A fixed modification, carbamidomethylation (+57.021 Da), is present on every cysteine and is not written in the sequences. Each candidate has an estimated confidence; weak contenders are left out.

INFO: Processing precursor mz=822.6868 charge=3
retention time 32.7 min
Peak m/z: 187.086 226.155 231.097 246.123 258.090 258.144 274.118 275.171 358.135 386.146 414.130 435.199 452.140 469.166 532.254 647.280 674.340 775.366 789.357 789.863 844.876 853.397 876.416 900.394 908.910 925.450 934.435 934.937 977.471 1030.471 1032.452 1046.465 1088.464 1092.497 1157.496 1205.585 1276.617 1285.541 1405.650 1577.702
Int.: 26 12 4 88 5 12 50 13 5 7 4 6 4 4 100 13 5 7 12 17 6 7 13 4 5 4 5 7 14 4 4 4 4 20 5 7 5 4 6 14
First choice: SWEDNQQGDEALDTTKDPCQK isolated at M+1 [fairly confident, 90%]
Mods: only the fixed ones | Molecular formula: C100H153N29O42S | Share of listed intensity explained: 80% | Protein match: Testican-2 (SPOCK2, Q92563) | Position in protein: 72-92 | Observed mass: 2465.039 Da (M+1 peak) | Order not shown by the fragments: S1-W2, E3-Q6, G8-D9, Q20-K21
Labelled peaks: 246.123 = a_2, 258.090 = int(PC), 258.144 = y_2-NH3, 274.118 = b_2, 275.171 = y_2, 358.135 = int(DNQ), 386.146 = int(PCQ), 435.199 = y_3, 532.254 = y_4, 647.280 = y_5, 775.366 = y_6, 789.357 = y_14++, 789.863 = y_14++ isotope, 844.876 = y_15-NH3++, 853.397 = y_15++, 876.416 = y_7, 908.910 = y_16-NH3++, 977.471 = y_8, 1092.497 = y_9, 1205.585 = y_10, 1276.617 = y_11, 1405.650 = y_12, 1577.702 = y_14

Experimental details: Biological source: Homo sapiens. Sample details: clinical group: rheumatoid arthritis; material: CD4+ T cells; treatment: tocilizumab; time: 4 months; method: LC-MS/MS Q Exactive. Cleavage enzyme: trypsin. The experiment used HCD for fragmentation.